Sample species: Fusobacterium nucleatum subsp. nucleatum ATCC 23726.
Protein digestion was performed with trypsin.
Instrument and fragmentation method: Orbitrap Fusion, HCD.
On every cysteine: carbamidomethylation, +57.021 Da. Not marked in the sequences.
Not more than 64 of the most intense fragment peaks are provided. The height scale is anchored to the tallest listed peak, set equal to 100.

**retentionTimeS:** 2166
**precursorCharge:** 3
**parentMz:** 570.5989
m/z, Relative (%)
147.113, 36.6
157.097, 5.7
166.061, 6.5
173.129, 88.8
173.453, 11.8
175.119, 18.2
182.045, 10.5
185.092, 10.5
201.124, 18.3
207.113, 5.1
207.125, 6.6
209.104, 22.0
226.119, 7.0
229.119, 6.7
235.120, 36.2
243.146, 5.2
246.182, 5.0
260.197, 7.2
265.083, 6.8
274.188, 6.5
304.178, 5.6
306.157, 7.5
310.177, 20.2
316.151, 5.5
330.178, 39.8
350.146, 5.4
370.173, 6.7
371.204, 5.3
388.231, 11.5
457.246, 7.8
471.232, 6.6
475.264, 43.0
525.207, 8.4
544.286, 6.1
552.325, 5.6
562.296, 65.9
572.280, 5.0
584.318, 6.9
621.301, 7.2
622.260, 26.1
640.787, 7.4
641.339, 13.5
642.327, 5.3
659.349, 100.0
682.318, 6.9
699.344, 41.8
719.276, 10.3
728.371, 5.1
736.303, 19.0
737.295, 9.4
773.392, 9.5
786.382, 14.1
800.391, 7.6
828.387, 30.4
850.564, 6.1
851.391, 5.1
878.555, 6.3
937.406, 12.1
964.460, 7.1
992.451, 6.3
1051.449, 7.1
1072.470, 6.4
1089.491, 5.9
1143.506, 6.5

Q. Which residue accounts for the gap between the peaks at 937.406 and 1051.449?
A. The residue matching the gap of 114.043 is asparagine (N), residue mass 114.043.

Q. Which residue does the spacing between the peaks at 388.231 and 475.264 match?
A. Observed difference: 87.033. Matching residue: serine (S). Residue mass: 87.032.

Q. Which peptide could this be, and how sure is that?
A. SLDPHASNDNPSSNVR
How sure: near certain
Also possible: none

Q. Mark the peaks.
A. y1 175.119 | y2 274.188 | y3 388.231 | y4 475.264 | y5 562.296 | y6 659.349 | y6++ 330.178 | y7 773.392 | y10 1089.491 | b2 201.124 | b3 316.151 | b6 621.301 | b9 937.406 | b10 1051.449 | y3-NH3 371.204 | y5-H2O 544.286 | y6-H2O 641.339 | y6-NH3 642.327 | y10-NH3 1072.470 | y11-NH3 1143.506 | y12-NH3++ 640.787 | a2 173.129 | int(PS-CO) 157.097 | int(PS) 185.092 | int(PH-CO) 207.125 | int(HA) 209.104 | int(LD) 229.119 | int(PH) 235.120 | int(PHA) 306.157 | int(DPH) 350.146 | int(PHASND) 622.260
Likely also present: RNEAIDEYK, charge 2, m/z 569.28; its peaks: y1 147.113 | y2 310.177 | b4 471.232 | b5 584.318 | b6 699.344 | b7 828.387